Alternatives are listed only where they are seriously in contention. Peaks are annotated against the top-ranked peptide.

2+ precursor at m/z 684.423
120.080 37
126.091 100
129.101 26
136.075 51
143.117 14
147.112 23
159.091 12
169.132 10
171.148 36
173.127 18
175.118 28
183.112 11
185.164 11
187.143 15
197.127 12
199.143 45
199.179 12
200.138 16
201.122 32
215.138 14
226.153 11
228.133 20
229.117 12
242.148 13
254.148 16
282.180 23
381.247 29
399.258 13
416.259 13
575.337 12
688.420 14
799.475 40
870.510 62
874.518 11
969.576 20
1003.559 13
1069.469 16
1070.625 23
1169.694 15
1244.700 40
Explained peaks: 175.118 [y_1], 416.259 [y_4], 799.475 [y_8], 870.510 [y_9], 969.576 [y_10], 1070.625 [y_11], 1169.694 [y_12], 199.143 [b_2], 399.258 [b_4], 381.247 [b_4-H2O], 171.148 [a_2], 228.133 [internal VAG], 242.148 [internal GLA]
Best match: VVVTVAGQVVGLAR
Posterior probability: 99%
Modifications: none | Elemental formula: C61H110N18O17 | Intensity explained: 38% | Bonds covered: 7 of 13 | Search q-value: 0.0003 | Neutral mass: 1366.831 Da | Order not fixed by the main ion series: G7-V10, G11-A13

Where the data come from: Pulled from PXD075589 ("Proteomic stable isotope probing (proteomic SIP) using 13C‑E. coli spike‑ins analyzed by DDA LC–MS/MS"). Sample conditions: organism: mouse gut microbiome with Escherichia coli spike-in; material: feces peptides spiked with E. coli peptides; treatment: 13C-labeled E. coli peptide spike-in; dose: 50 atom% 13C. The proteins underwent trypsin digestion. Instrument = Orbitrap Fusion; fragmentation = HCD.